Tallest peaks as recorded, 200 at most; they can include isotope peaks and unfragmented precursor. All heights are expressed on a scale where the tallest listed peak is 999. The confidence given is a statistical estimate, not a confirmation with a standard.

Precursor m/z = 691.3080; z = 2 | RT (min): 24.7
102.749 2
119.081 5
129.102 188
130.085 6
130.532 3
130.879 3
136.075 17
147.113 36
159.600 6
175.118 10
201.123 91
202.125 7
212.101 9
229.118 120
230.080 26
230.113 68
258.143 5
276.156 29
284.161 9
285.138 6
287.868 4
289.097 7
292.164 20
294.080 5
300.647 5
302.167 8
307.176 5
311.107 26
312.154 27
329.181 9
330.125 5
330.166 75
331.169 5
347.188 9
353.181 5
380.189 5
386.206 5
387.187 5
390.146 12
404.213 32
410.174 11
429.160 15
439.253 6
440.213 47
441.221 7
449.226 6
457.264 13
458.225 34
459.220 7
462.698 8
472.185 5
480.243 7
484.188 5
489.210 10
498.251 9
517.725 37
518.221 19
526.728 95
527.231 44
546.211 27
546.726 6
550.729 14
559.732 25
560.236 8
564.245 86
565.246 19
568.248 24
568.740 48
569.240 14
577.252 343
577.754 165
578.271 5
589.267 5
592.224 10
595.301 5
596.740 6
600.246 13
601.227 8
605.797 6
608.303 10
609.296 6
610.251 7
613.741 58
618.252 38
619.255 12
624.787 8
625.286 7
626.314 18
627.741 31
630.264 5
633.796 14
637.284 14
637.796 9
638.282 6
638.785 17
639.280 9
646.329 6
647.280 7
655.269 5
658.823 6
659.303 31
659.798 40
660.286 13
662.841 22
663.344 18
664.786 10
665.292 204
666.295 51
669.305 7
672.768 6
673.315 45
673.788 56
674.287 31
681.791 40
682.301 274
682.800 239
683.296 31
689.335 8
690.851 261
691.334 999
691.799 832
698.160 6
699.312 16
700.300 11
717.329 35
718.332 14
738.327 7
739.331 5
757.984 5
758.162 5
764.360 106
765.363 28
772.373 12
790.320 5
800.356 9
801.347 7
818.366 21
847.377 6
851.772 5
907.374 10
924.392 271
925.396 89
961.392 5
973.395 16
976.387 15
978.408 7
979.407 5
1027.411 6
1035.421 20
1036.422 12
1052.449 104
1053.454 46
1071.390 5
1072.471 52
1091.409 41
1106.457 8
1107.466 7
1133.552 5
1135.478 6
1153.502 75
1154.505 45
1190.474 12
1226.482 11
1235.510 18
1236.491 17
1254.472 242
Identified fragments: 147.11 = y1 +K, 276.16 = y2 +E, 404.21 = y3 +Q, 564.25 = y4 +C(cam), 665.29 = y5 +T, 764.36 = y6 +V, 924.39 = y7 +C(cam), 462.70 = y7++, 1052.45 = y8 +Q, 526.73 = y8++, 1153.50 = y9 +T, 577.25 = y9++, 633.80 = y10++ +L, 229.12 = b2 +DL, 330.17 = b3 +T, 458.23 = b4 +Q, 618.25 = b5 +C(cam), 717.33 = b6 +V, 818.37 = b7 +T, 978.41 = b8 +C(cam), 1106.46 = b9 +Q, 1235.51 = b10 +E, 129.10 = y1-H2O, 130.09 = y1-NH3, 258.14 = y2-H2O, 386.21 = y3-H2O, 387.19 = y3-NH3, 647.28 = y5-H2O, 907.37 = y7-NH3, 1035.42 = y8-NH3, 517.73 = y8-H2O++, 1135.48 = y9-H2O, 568.25 = y9-H2O++, 568.74 = y9-NH3++, 624.79 = y10-H2O++, 312.15 = b3-H2O, 440.21 = b4-H2O, 600.25 = b5-H2O, 601.23 = b5-NH3, 699.31 = b6-H2O, 700.30 = b6-NH3, 800.36 = b7-H2O, 801.35 = b7-NH3, 201.12 = a2, 302.17 = a3, 682.30 = parent-H2O++, 212.10 = internal TQ-H2O, 230.11 = internal TQ, 289.10 = internal QC(cam), 390.15 = internal TQC(cam), 489.21 = internal TQC(cam)V, 202.13 = a2 13C, 331.17 = b3 13C, 527.23 = y8++ 13C, 565.25 = y4 13C, 569.24 = y9-NH3++ 13C, 577.75 = y9++ 13C, 619.26 = b5 13C, 625.29 = y10-H2O++ 13C, 666.30 = y5 13C, 682.80 = parent-H2O++ 13C, 683.30 = parent-H2O++ 13C2, 718.33 = b6 13C, 765.36 = y6 13C, 925.40 = y7 13C, 979.41 = b8 13C, 1036.42 = y8-NH3 13C, 1053.45 = y8 13C, 1107.47 = b9 13C, 1154.51 = y9 13C
Best hit: DLTQC(cam)VTC(cam)QEK
Match confidence: near certain, 99%
Modifications: carbamidomethylation on C5 and carbamidomethylation on C8 | Monoisotopic mass: 1380.6014 Da | Intensity explained: 50% | Backbone bonds with an ion: 10 of 10 | Neutral mass: 1380.601 Da | Residues whose order the peaks leave open: none

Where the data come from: Conditions of this sample: run type: standard. Method used for fragmentation: HCD. The sample consists of synthetic peptides.